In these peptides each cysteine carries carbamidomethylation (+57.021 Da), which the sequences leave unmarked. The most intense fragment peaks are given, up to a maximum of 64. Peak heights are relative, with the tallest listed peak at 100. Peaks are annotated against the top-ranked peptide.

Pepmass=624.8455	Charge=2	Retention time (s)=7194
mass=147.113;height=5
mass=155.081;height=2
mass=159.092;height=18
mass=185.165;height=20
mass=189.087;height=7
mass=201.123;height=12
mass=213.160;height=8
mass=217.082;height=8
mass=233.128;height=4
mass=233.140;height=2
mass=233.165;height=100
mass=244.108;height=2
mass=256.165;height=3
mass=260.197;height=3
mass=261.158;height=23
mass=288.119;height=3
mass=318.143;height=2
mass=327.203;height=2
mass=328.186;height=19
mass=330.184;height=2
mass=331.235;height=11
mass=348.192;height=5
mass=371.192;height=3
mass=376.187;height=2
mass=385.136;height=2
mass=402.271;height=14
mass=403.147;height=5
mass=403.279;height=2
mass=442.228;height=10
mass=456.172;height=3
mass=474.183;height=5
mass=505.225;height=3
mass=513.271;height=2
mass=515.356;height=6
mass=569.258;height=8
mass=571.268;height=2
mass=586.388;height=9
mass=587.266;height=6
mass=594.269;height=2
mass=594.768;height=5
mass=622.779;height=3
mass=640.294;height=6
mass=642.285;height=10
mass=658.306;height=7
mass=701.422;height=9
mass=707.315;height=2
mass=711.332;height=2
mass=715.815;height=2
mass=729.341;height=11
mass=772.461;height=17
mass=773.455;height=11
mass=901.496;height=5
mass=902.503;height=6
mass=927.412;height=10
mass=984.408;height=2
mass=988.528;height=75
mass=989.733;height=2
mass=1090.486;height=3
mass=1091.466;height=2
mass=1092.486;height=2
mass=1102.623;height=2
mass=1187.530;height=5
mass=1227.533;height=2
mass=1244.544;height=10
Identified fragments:
| m/z | ion |
|---|---|
| 147.113 | y1 |
| 260.197 | y2 |
| 331.235 | y3 |
| 402.271 | y4 |
| 515.356 | y5 |
| 586.388 | y6 |
| 701.422 | y7 |
| 772.461 | y8 |
| 901.496 | y9 |
| 988.528 | y10 |
| 261.158 | b2 |
| 348.192 | b3 |
| 330.184 | b3-H2O |
| 233.165 | a2 |
| 189.087 | int(SE-CO) |
| 201.123 | int(IS) |
| 217.082 | int(SE) |
| 256.165 | int(ALA) |
| 288.119 | int(SEA) |
| 327.203 | int(ALAA) |
| 371.192 | int(ADAL) |
| 403.147 | int(SEAD) |
| 902.503 | y9 M+1 |
Best hit: FISEADALAALK
Estimated confidence: very strong, 99%
Other possibilities: nothing close
Modified residues: none
Elemental formula: C57H93N13O18
Calculated mass: 1247.6762 Da
Share of listed intensity explained: 60%
Cleavages seen: 10 of 11
Source protein: Polyribonucleotide nucleotidyltransferase (pnp, Q6MMS2)
Position in protein: 192-203
Species: Bdellovibrio bacteriovorus
Observed mass: 1247.676 Da
Residues whose order the peaks leave open: F1-I2

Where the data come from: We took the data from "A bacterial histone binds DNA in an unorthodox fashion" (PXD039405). Recorded for this sample: organism: Bdellovibrio bacteriovorus; material: cells; extract: whole cell extract; method: Q Exactive, HCD, 120 min gradient. Protease used: trypsin. Precursors were fragmented using HCD.